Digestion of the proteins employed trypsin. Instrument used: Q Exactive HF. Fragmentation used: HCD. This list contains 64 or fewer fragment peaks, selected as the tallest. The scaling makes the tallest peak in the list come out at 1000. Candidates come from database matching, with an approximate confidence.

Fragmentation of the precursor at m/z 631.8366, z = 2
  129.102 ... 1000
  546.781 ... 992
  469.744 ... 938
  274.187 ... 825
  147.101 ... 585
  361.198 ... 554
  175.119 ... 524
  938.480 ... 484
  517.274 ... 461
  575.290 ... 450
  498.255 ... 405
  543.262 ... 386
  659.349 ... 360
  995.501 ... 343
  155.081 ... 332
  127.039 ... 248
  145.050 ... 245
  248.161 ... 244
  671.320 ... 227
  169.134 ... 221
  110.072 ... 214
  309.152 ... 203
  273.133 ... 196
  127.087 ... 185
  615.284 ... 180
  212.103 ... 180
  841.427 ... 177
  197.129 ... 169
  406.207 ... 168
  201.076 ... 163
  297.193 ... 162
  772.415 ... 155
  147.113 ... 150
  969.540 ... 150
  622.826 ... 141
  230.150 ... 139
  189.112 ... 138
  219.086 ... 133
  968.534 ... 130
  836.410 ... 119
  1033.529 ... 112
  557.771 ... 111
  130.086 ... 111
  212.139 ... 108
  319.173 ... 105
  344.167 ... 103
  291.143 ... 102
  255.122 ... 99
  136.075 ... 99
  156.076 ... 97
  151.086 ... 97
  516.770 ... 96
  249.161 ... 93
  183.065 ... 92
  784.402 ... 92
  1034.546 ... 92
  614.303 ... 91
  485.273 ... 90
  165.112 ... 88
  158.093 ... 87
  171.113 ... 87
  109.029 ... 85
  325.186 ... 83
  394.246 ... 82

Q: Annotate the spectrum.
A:
175.119,y1 +R
319.173,y3 +GS
406.207,y4 +S
543.262,y5 +H
671.320,y6 +Q
784.402,y7 +L
841.427,y8 +G
938.480,y9 +P
469.744,y9++
995.501,y10 +G
498.255,y10++
546.781,y11++ +P
575.290,y12++ +G
171.113,b2 +LG
325.186,b4 +PG
158.093,y1-NH3
297.193,a4
622.826,p-H2O++
212.103,int GPG
110.072,immonium H

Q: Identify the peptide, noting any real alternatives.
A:
1. LGPGPGLQHSGSR 0.99

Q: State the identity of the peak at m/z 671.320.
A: You are looking at y6 at m/z 671.320, which corresponds to the last 6 residues (QHSGSR), charge 1+.

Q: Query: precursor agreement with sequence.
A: Calc. m/z 631.8336, error +4.7 ppm.

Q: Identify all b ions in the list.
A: b2 and b4.

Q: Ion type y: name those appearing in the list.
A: y1, y3, y4, y5, y6, y7, y8, y9, y10, y11 and y12.